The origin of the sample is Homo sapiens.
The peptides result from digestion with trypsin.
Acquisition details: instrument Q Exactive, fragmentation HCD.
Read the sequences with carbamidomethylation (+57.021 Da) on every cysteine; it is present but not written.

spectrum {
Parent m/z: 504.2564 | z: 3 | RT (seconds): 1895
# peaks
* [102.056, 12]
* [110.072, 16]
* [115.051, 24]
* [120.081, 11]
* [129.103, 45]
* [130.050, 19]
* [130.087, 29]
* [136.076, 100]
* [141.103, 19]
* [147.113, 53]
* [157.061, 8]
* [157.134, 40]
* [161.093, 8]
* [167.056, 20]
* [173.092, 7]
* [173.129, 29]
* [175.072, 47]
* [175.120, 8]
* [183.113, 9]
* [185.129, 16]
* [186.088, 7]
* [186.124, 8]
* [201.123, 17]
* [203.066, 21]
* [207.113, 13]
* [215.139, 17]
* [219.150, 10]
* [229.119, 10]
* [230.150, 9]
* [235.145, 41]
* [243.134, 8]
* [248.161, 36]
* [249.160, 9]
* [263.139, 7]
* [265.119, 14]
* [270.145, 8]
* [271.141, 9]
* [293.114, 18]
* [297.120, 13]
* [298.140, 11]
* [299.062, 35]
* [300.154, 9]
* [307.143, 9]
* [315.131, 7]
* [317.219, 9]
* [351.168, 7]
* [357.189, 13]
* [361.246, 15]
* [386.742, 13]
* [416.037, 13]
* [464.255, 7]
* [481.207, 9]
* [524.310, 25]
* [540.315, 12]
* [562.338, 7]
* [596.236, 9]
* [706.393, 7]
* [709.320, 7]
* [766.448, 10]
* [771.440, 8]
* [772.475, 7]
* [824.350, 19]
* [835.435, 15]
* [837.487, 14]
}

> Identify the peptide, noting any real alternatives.
VYEANVEK(gg)M(ox)GIK
Probability: 99%

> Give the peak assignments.
ion	m/z
imm E	102.056
y1-H2O	129.103
y1-NH3	130.087
imm Y	136.076
y1	147.113
a2	235.145
b2	263.139
EAN-H2O internal	297.120
EAN internal	315.131
y3	317.219
y4	464.255
y5	706.393
y6-CH4SO	771.440
y6	835.435

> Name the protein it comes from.
Arf-GAP with coiled-coil, ANK repeat and PH domain-containing protein 2 (ACAP2, Q15057), residues 478 to 489.

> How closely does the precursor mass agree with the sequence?
Error in ppm: -1.6 (calculated m/z 504.2572).